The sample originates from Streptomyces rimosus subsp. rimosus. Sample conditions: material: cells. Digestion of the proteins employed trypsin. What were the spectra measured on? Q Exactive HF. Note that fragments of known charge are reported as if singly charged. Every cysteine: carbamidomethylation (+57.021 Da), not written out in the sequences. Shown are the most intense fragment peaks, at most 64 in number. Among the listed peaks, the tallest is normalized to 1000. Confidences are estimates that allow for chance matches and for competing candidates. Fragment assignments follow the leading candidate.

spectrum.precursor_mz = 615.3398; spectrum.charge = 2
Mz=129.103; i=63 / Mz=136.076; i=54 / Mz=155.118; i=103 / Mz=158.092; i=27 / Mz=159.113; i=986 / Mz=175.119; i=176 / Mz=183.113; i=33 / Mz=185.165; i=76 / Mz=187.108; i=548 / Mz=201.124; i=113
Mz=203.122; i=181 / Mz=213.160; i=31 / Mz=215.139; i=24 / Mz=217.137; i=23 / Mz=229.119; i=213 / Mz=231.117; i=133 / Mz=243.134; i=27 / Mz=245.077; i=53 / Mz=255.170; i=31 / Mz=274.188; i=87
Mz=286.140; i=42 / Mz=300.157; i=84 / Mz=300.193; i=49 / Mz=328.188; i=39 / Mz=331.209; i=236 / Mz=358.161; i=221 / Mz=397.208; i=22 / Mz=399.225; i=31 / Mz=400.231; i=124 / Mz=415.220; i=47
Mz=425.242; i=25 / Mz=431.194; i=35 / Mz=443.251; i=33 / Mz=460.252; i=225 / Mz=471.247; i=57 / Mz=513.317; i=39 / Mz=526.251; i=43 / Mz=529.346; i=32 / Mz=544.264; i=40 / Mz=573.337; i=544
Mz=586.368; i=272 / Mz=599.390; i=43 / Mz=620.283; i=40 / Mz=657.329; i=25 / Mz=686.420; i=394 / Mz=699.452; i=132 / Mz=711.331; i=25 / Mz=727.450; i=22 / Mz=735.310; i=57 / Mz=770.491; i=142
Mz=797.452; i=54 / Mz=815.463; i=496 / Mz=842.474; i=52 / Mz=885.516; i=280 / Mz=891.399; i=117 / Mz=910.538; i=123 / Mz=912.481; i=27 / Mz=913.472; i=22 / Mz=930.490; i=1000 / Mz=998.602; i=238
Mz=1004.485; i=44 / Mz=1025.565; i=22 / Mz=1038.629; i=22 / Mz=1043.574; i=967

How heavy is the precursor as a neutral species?
Mass (neutral) 1228.665 Da, computed as (m/z − 1.00728) × 2.

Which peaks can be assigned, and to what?
175.119  y1
274.188  y2
331.209  y3
460.252  y4
573.337  y5
686.420  y6
815.463  y7
930.490  y8
1043.574  y9
187.108  b2
300.193  b3
415.220  b4
544.264  b5
158.092  y1-NH3
797.452  y7-H2O
912.481  y8-H2O
913.472  y8-NH3
1025.565  y9-H2O
397.208  b4-H2O
526.251  b5-H2O
159.113  a2
185.165  internal VL-CO
201.124  internal LD-CO
213.160  internal VL
215.139  internal EI-CO
229.119  internal LD
243.134  internal EI
245.077  internal DE
286.140  internal EGV
300.157  internal IEG
328.188  internal VLD
358.161  internal LDE
399.225  internal IEGV
471.247  internal LDEI

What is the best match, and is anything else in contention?
SVLDEIIEGVR
How sure: confident, 99%

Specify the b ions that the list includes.
b2, b3, b4 and b5.

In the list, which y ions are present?
y1, y2, y3, y4, y5, y6, y7, y8 and y9.